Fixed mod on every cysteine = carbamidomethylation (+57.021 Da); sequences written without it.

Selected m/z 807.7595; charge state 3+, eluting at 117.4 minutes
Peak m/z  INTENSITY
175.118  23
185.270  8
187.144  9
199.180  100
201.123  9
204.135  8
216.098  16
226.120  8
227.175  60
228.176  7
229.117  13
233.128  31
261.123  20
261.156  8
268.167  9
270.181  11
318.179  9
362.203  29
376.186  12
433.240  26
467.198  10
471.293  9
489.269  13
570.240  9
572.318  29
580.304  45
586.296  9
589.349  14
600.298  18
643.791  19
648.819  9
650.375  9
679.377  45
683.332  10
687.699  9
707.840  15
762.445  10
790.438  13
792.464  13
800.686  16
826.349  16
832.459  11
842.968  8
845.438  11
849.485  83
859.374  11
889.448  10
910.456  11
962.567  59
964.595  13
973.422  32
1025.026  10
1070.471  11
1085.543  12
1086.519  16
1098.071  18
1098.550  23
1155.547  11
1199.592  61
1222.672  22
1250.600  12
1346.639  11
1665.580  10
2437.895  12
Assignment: LLFDIMSHQNPYLGIVFANTK
Confidence in the match: 0.99
Lower-ranked matches: none
PTMs: none
Molecular formula: C113H173N27O30S
Calculated mass: 2420.2562 Da
Cleavages seen: 13 of 20
From protein: DEAD-box ATP-dependent RNA helicase CshB (cshB, A0ABN3ZFP7)
Organism: Bacillus atrophaeus
Precursor neutral mass: 2420.257 Da
Stretches of unproven order: F3-D4, M6-Q9, N19-K21
Ion assignments: {"y3": 362.203, "y4": 433.240, "y5": 580.304, "y6": 679.377, "y7": 792.464, "y8": 849.485, "y9": 962.567, "y11": 1222.672, "y16^2": 910.456, "y19^2": 1098.071, "b2": 227.175, "b4": 489.269, "b9": 1085.543, "b10": 1199.592, "b10^2": 600.298, "b11^2": 648.819, "y8-17": 832.459, "a2": 199.180, "internal-DI-28": 201.123, "internal-NT": 216.098, "internal-DI": 229.117, "internal-PY-28": 233.128, "internal-PY": 261.123, "internal-GIV": 270.181, "internal-VFA": 318.179, "internal-LFD": 376.186, "internal-SHQN": 467.198}

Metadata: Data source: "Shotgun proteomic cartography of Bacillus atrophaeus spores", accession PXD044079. The sample was taken from Bacillus atrophaeus ATCC 9372. Sample details: strain: ATCC 9372; material: spores; extract: SDS-PAGE single band, trypsin digest. Digestion was done with trypsin. The instrument in this experiment was Q Exactive HF.